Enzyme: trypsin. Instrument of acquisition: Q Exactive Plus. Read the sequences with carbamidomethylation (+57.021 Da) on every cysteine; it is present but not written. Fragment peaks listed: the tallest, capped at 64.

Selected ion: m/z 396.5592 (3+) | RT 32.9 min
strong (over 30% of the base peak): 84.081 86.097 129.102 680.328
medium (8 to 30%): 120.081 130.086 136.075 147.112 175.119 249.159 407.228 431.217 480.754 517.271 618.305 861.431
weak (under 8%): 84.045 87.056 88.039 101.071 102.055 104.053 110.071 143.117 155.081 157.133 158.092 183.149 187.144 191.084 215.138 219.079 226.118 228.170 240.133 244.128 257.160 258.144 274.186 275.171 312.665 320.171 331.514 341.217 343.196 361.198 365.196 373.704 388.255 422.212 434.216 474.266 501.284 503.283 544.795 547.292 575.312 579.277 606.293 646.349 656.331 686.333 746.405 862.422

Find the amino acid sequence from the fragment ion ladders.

The 3+ precursor ion, m/z 396.5592, has neutral mass 1186.656 Da.

With water plus a proton (19.018) as the starting point, the y ladder from the C-terminus reads:
y1 147.112: +128.094 = K
y2 275.171: +128.059 = Q
y3 388.255: +113.084 = L/I
y4 503.283: +115.028 = D
y5 618.305: +115.022 = D
y6 746.405: +128.100 = K
y7 861.431: +115.026 = perhaps D
Subtracting the last y ion from MH+: 326.23 = a stretch of undetermined residues

Putting the steps together: [326.23][115.026]KDDLQK. This is not a full sequence. L stands for leucine or isoleucine, which have the same mass.

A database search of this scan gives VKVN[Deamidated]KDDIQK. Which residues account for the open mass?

VKV weighs 326.232, for the gap of 326.23.
N[Deamidated] weighs 115.027, for the gap of 115.026.
The peptide's calculated mass is 1186.656 Da.

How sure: near certain
Ions assigned:
* 84.045 = Q-NH3 immonium
* 84.081 = K-NH3 immonium
* 86.097 = L/I immonium
* 88.039 = D immonium
* 101.071 = Q immonium
* 129.102 = y1-H2O
* 130.086 = y1-NH3
* 147.112 = y1
* 228.170 = b2
* 257.160 = y2-H2O
* 258.144 = y2-NH3
* 275.171 = y2
* 343.196 = b6++
* 365.196 = y6-NH3++
* 373.704 = y6++
* 388.255 = y3
* 422.212 = y7-H2O++
* 431.217 = y7++
* 480.754 = y8++
* 503.283 = y4
* 544.795 = y9++
* 618.305 = y5
* 746.405 = y6
* 861.431 = y7